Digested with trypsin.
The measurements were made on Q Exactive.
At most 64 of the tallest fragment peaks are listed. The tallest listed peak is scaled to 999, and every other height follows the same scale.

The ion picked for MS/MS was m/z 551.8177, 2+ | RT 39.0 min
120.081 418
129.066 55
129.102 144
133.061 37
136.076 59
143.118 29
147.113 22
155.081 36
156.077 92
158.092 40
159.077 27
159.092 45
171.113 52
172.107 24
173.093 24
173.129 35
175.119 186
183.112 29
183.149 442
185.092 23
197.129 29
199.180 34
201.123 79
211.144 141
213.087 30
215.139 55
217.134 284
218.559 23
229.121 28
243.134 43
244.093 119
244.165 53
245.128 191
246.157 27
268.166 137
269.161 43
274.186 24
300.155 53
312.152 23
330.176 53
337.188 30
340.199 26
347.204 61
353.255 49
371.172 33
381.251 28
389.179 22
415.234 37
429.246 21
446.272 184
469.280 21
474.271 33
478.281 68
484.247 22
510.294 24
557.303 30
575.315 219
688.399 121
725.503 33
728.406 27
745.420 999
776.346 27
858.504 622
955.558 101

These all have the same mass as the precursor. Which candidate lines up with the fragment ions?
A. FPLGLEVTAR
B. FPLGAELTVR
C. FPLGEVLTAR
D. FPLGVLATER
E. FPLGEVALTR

Option A.

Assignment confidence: 99%
Identified fragments: 175.119 -> y1; 246.157 -> y2; 347.204 -> y3; 446.272 -> y4; 575.315 -> y5; 688.399 -> y6; 745.420 -> y7; 858.504 -> y8; 955.558 -> y9; 478.281 -> y9++; 245.128 -> b2; 415.234 -> b4; 158.092 -> y1-NH3; 330.176 -> y3-NH3; 429.246 -> y4-NH3; 557.303 -> y5-H2O; 469.280 -> y9-H2O++; 340.199 -> b3-H2O; 217.134 -> a2; 143.118 -> internal LG-CO; 155.081 -> internal TA-H2O; 171.113 -> internal LG; 173.093 -> internal TA; 173.129 -> internal VT-CO; 183.112 -> internal VT-H2O; 183.149 -> internal PL-CO; 201.123 -> internal VT; 211.144 -> internal PL; 215.139 -> internal LE-CO; 243.134 -> internal LE; 268.166 -> internal PLG; 300.155 -> internal GLE; 381.251 -> internal PLGL; 510.294 -> internal PLGLE; 120.081 -> imm F